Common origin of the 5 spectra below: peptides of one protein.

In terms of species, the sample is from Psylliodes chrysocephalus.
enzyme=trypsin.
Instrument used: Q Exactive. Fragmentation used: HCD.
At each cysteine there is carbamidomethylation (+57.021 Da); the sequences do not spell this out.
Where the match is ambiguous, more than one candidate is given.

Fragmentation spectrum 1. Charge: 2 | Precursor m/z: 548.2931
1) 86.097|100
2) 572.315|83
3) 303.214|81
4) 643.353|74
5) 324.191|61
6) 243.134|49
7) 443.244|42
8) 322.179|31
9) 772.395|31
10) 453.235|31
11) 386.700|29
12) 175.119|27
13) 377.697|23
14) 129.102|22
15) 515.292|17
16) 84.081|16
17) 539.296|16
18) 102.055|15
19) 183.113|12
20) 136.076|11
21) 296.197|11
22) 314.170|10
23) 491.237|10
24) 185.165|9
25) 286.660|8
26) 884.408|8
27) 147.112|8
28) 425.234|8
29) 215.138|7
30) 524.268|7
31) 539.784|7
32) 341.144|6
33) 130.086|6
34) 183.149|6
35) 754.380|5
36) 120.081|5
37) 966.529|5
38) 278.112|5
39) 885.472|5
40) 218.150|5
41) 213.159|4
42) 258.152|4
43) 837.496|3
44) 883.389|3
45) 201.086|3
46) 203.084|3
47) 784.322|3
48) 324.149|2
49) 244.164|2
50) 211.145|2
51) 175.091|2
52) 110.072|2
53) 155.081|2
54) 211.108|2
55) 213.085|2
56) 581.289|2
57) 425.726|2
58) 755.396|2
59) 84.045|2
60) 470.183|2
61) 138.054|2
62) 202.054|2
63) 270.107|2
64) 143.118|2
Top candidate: [-17.0265]-QVLEAGPDKR
Certainty: 0.99
Alternatives: none found
Fragment assignments: 84.045 = a(1)+, 84.081 = imm K-NH3, 86.097 = imm L/I, 102.055 = imm E, 155.081 = internal GP, 175.119 = y(1)+, 183.113 = a(2)+, 185.165 = internal VL-CO, 201.086 = internal EA, 211.108 = b(2)+, 213.085 = internal PD, 213.159 = internal VL, 215.138 = internal LE-CO, 243.134 = internal LE, 270.107 = internal GPD, 286.660 = y(5)++, 296.197 = a(3)+, 303.214 = y(2)+, 314.170 = internal LEA, 322.179 = y(6)++, 324.191 = b(3)+, 341.144 = internal AGPD, 377.697 = y(7)-H2O++, 386.700 = y(7)++, 443.244 = y(8)++, 453.235 = b(4)+, 515.292 = y(4)+, 524.268 = b(5)+, 539.784 = prec-NH3++, 572.315 = y(5)+, 581.289 = b(6)+, 643.353 = y(6)+, 754.380 = y(7)-H2O+, 772.395 = y(7)+, 885.472 = y(8)+, 966.529 = y(9)-H2O+

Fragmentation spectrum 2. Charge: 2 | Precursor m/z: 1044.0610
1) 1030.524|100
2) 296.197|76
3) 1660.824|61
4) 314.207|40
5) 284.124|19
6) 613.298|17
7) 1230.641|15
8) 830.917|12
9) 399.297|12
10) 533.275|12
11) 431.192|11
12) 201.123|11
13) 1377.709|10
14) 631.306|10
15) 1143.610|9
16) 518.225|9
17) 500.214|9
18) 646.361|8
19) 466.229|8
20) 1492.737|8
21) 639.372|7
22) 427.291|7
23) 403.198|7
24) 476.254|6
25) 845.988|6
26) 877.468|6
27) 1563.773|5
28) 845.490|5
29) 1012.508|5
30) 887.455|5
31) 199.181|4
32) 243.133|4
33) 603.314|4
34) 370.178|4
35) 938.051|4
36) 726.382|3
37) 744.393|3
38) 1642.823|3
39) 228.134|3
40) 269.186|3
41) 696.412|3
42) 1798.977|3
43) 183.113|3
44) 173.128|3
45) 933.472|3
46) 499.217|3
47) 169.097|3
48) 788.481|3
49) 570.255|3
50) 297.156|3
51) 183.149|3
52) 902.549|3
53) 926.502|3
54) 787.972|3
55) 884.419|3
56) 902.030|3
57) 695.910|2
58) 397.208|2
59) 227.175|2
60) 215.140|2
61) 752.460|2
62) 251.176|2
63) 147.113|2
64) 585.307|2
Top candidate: ISLLPADFSIPTGELGPTMK
Certainty: 0.99
Alternatives: none found
Fragment assignments: 147.113 = y(1)+, 169.097 = internal PA, 173.128 = a(2)+, 183.113 = b(2)-H2O+, 199.181 = internal LL-CO, 201.123 = b(2)+, 215.140 = internal EL-CO, 227.175 = internal LL, 243.133 = internal EL, 284.124 = internal PAD, 296.197 = b(3)-H2O+, 314.207 = b(3)+, 397.208 = internal LPAD, 399.297 = a(4)+, 427.291 = b(4)+, 431.192 = internal PADF, 476.254 = y(4)+, 518.225 = internal PADFS, 533.275 = y(5)+, 631.306 = internal PADFSI, 646.361 = y(6)+, 830.917 = y(16)++, 887.455 = y(17)++, 926.502 = b(9)-H2O+, 933.472 = y(9)+, 1012.508 = y(10)-H2O+, 1030.524 = y(10)+, 1143.610 = y(11)+, 1230.641 = y(12)+, 1377.709 = y(13)+, 1492.737 = y(14)+, 1563.773 = y(15)+, 1642.823 = y(16)-H2O+, 1660.824 = y(16)+

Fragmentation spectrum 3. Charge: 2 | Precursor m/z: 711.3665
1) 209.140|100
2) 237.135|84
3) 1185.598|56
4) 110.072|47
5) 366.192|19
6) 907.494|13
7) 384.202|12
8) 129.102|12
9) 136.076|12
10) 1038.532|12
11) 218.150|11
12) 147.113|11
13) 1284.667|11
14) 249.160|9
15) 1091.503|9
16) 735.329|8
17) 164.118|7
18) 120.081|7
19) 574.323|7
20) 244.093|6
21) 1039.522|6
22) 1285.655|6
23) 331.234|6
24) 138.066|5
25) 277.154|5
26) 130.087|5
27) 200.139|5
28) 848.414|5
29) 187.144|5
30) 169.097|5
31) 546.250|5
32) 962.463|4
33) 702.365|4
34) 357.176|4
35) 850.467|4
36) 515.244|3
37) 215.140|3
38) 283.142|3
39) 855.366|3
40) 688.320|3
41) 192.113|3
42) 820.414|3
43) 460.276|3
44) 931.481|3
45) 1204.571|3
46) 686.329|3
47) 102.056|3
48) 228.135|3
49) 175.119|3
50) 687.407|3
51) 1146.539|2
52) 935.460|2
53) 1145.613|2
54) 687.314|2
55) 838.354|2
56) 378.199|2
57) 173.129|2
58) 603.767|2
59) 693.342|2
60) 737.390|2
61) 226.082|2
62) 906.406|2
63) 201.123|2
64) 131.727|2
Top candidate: HVFMGYLNELAK
Certainty: 0.99
Alternatives: none found
Fragment assignments: 102.056 = imm E, 110.072 = imm H, 120.081 = imm F, 129.102 = y(1)-H2O+, 130.087 = y(1)-NH3+, 136.076 = imm Y, 147.113 = y(1)+, 200.139 = y(2)-H2O+, 201.123 = y(2)-NH3+, 209.140 = a(2)+, 218.150 = y(2)+, 226.082 = internal NE-H2O, 228.135 = internal LN, 237.135 = b(2)+, 244.093 = internal NE, 249.160 = internal YL-CO, 277.154 = internal YL, 331.234 = y(3)+, 357.176 = internal LNE, 366.192 = b(3)-H2O+, 384.202 = b(3)+, 460.276 = y(4)+, 515.244 = b(4)+, 546.250 = b(9)++, 574.323 = y(5)+, 687.407 = y(6)+, 702.365 = prec-H2O++, 735.329 = b(6)+, 820.414 = a(7)+, 848.414 = b(7)+, 850.467 = y(7)+, 907.494 = y(8)+, 962.463 = b(8)+, 1038.532 = y(9)+, 1091.503 = b(9)+, 1185.598 = y(10)+, 1204.571 = b(10)+, 1284.667 = y(11)+

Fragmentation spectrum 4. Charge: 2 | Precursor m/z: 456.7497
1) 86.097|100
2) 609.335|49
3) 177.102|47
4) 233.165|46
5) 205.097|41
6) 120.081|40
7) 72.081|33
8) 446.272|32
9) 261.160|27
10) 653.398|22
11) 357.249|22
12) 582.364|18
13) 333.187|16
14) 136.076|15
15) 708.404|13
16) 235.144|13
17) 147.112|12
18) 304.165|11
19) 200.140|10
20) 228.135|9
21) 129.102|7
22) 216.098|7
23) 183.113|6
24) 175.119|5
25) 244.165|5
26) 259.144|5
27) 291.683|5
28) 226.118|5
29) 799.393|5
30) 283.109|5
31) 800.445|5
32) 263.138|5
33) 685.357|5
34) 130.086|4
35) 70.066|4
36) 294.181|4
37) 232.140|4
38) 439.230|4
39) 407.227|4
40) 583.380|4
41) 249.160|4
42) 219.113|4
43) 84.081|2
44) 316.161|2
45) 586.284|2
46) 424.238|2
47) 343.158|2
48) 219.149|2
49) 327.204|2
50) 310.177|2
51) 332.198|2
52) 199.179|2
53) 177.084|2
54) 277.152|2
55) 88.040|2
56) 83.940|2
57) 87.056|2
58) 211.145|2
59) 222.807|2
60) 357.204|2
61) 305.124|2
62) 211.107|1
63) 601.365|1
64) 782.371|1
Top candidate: GFVYITGR
Certainty: 0.99
Alternatives: none found
Fragment assignments: 72.081 = imm V, 86.097 = imm L/I, 120.081 = imm F, 136.076 = imm Y, 175.119 = y(1)+, 177.102 = a(2)+, 205.097 = b(2)+, 232.140 = y(2)+, 235.144 = internal VY-CO, 249.160 = internal YI-CO, 263.138 = internal VY, 277.152 = internal YI, 304.165 = b(3)+, 316.161 = y(3)-NH3+, 333.187 = y(3)+, 446.272 = y(4)+, 609.335 = y(5)+, 708.404 = y(6)+
Probably co-isolated: LFAPQPLK (2+), giving 147.112 = y(1)+, 261.160 = b(2)+, 332.198 = b(3)+, 357.249 = y(3)+, 582.364 = y(5)+, 653.398 = y(6)+

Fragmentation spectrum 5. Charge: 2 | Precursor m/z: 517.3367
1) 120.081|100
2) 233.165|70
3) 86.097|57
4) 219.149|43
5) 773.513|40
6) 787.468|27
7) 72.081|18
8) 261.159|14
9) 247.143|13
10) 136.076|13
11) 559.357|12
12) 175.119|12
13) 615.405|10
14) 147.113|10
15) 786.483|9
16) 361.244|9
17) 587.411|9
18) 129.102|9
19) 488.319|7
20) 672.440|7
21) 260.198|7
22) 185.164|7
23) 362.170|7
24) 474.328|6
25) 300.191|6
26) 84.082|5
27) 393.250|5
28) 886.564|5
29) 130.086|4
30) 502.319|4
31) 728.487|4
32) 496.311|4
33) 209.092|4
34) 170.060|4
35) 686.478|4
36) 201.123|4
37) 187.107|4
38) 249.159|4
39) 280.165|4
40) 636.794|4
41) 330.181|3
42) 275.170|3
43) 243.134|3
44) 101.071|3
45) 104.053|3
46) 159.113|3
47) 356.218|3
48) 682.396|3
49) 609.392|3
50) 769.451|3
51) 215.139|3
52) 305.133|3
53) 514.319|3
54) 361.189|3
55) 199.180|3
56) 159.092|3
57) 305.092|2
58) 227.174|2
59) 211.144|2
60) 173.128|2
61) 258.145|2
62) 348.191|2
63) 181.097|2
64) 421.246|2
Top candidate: FLSVLLTLK
Certainty: 0.99
Alternatives: none found
Fragment assignments: 72.081 = imm V, 84.082 = imm K-NH3, 86.097 = imm L/I, 120.081 = imm F, 129.102 = y(1)-H2O+, 130.086 = y(1)-NH3+, 147.113 = y(1)+, 159.113 = internal SV-CO, 173.128 = internal LS-CO, 187.107 = internal SV, 199.180 = internal LL-CO, 201.123 = internal LS, 215.139 = internal LT, 227.174 = internal LL, 233.165 = a(2)+, 260.198 = y(2)+, 261.159 = b(2)+, 300.191 = internal LSV, 330.181 = b(3)-H2O+, 348.191 = b(3)+, 361.244 = y(3)+, 474.328 = y(4)+, 587.411 = y(5)+, 686.478 = y(6)+, 773.513 = y(7)+

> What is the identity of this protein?
long-chain-fatty-acid--CoA ligase (PSYICH_LOCUS13711, A0A9P0D114).

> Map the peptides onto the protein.
HVFMGYLNELAK (517-528), GFVYITGR (551-558), FLSVLLTLK (599-607), QVLEAGPDKR (641-650), ISLLPADFSIPTGELGPTMK (676-695).

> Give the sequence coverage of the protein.
Sequence coverage is 8% (59 of 714 residues).